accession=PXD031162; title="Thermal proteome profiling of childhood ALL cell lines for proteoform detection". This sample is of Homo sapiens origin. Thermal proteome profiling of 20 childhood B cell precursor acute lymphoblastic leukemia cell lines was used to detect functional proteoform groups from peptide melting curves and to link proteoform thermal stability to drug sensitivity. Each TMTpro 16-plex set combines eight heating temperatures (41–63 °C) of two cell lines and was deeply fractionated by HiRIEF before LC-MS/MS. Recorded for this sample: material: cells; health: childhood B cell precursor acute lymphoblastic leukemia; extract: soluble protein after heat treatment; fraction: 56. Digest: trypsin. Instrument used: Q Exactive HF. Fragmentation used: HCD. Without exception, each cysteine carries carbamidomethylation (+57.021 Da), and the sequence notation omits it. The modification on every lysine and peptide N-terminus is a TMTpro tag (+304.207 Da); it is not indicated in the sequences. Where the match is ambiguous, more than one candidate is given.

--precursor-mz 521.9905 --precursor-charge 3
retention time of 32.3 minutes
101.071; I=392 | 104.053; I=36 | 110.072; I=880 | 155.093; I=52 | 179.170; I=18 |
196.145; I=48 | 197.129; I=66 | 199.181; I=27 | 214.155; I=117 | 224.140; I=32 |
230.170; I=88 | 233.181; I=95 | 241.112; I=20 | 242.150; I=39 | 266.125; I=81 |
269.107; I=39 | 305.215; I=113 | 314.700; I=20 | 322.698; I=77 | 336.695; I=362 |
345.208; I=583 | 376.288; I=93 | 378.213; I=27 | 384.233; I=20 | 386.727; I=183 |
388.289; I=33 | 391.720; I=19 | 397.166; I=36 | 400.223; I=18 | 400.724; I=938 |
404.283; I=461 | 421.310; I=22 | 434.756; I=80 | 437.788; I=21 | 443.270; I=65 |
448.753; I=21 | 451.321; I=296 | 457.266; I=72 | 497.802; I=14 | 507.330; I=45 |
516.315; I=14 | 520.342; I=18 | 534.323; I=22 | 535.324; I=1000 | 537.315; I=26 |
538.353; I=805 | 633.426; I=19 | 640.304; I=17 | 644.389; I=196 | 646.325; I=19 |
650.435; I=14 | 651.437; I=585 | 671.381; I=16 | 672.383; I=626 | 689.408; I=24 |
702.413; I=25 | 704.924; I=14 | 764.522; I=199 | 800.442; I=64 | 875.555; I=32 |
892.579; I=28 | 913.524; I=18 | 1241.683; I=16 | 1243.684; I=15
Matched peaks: y1 = 451.321; y2 = 538.353; y3 = 651.437; y4 = 764.522; y5 = 892.579; b1 = 404.283; b2 = 535.324; b3 = 672.383; b3++ = 336.695; b4 = 800.442; b4++ = 400.724; b5 = 913.524; b5++ = 457.266; y2-H2O = 520.342; y3-H2O = 633.426; y5-NH3 = 875.555; y5-H2O++ = 437.788; b4-H2O++ = 391.720; b5-NH3++ = 448.753; a1 = 376.288; a2 = 507.330; a3 = 644.389; prec-NH3+++ = 516.315; internal QI-CO = 214.155; internal MH-CO = 241.112; internal QI = 242.150; internal HQ = 266.125; internal MH = 269.107; internal MHQ = 397.166; imm(Q) = 101.071; imm(M) = 104.053; imm(H) = 110.072; cleaved tag = 305.215
Putative IDs:
1. VMHQIISK	high, 99%
Modifications: only the fixed ones
Calculated monoisotopic mass: 1562.9464 Da
Intensity explained: 81%
Backbone bonds with an ion: 7 of 7
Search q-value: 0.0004
Source protein: Rho GTPase-activating protein 45 (ARHGAP45, Q92619)
Location: 160-167
Organism: Homo sapiens
Stretches of unproven order: none